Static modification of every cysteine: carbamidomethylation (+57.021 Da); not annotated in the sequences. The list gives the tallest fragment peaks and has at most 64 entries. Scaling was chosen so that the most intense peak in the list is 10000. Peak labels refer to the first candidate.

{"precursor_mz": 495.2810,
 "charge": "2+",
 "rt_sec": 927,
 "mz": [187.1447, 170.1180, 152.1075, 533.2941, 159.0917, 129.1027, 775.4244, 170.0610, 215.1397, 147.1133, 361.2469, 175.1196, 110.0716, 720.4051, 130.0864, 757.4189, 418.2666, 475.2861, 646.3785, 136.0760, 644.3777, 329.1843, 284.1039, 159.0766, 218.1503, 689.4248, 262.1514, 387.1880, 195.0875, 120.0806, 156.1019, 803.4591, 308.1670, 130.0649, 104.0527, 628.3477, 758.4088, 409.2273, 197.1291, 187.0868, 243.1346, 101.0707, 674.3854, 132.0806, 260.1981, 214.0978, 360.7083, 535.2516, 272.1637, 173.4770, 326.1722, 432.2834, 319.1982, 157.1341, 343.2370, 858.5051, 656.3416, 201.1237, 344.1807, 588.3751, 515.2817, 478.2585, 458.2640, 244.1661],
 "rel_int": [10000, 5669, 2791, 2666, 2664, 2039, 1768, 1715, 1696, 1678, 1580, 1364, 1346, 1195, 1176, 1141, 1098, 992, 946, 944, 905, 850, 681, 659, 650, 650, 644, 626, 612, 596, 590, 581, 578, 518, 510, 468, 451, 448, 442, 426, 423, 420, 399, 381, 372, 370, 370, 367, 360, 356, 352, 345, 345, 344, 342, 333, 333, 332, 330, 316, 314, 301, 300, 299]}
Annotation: 129.1027 is y1-H2O+ | 130.0864 is y1-NH3+ | 147.1133 is y1+ | 187.1447 is a2+ | 197.1291 is b2-H2O+ | 215.1397 is b2+ | 326.1722 is b3-H2O+ | 343.2370 is y2-H2O+ | 344.1807 is b3+ | 361.2469 is y2+ | 387.1880 is DGK[hydroxyisobutyryl] internal | 418.2666 is y3+ | 515.2817 is y4-H2O+ | 533.2941 is y4+ | 646.3785 is y5+ | 775.4244 is y6+
Matches:
- TIELDGK[hydroxyisobutyryl]K: 0.90
Chemical formula: C43H76N10O16
Calculated monoisotopic mass: 988.5441 Da
Explained intensity: 42%
Cleavages seen: 6 of 7
Protein match: Ras-related protein Rab-8B (Rab8b, P61028)
Organism: Mus musculus

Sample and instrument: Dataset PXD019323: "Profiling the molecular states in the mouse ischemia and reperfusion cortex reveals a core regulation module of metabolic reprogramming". The sample under study is from Mus musculus. The peptides come from proteins digested with trypsin. Instrument and fragmentation method: Q Exactive Plus, HCD.